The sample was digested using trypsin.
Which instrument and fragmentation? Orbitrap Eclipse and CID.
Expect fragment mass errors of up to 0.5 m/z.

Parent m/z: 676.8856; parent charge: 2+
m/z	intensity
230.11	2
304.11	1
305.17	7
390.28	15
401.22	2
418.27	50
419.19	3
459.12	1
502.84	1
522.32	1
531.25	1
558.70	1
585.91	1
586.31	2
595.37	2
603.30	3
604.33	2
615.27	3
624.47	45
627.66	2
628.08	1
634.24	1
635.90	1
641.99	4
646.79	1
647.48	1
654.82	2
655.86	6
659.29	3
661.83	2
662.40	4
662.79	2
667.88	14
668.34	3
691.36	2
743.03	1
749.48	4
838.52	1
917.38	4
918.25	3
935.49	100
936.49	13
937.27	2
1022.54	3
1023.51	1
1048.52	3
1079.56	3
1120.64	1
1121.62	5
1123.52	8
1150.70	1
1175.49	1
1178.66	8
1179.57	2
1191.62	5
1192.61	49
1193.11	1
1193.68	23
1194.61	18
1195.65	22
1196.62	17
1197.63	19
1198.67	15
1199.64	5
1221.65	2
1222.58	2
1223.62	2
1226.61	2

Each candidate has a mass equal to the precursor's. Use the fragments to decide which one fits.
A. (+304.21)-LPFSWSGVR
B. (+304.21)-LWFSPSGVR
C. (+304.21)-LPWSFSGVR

Chosen: A ((+304.21)-LPFSWSGVR).

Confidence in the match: 99%
Peak identities: a1 = 390.28, y4 or b1 = 418.27, b3 = 662.40, parent-H2O^2+ = 667.88, y6 = 691.36, b4 = 749.48, y8 = 935.49, y8 isotope = 936.49, b6 = 1022.54, b6 isotope = 1023.51, b7 = 1079.56, b8 = 1178.66, b8 isotope = 1179.57